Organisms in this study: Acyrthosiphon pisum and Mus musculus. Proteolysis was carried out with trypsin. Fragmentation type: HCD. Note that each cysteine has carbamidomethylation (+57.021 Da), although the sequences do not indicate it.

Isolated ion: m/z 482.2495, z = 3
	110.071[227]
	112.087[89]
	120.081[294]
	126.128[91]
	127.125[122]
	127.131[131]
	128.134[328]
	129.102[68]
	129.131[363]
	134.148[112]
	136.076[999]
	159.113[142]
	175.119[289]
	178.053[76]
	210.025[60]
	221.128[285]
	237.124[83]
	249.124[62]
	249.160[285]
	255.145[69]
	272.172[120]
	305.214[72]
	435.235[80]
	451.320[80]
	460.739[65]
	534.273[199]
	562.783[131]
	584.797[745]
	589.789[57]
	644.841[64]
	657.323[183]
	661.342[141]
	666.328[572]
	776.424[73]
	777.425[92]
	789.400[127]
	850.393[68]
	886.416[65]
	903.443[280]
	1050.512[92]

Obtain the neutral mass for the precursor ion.
1443.727 Da; that is (m/z − 1.00728) times 3.

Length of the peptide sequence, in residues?
11 residues long.

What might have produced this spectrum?
1. IYTFNQSRYPR | 0.99

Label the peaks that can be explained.
imm Y: 136.076
y9++: 584.797
y10++: 666.328
imm F: 120.081
y1+: 175.119
a2+: 249.160
internal TF-CO: 221.128
y7-NH3+: 903.443
y8++: 534.273
y10-H2O++: 657.323
y5-NH3+: 661.342
y6-NH3+: 789.400
y2+: 272.172
y8-NH3+: 1050.512
imm R-NH3: 112.087
y3+: 435.235
y2-NH3+: 255.145
y7++: 460.739
internal TF: 249.124

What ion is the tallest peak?
m/z 136.076 corresponds to imm Y, i.e. the immonium ion of tyrosine.

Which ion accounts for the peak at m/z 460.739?
Assignment for m/z 460.739: y7++, i.e. the last 7 residues (NQSRYPR), charge 2+.

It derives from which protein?
UTP--glucose-1-phosphate uridylyltransferase (Ugp2, Q91ZJ5, Mus musculus), residues 185 to 195.

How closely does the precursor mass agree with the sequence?
That is an error of +0.5 ppm, since the calculated m/z is 482.2492.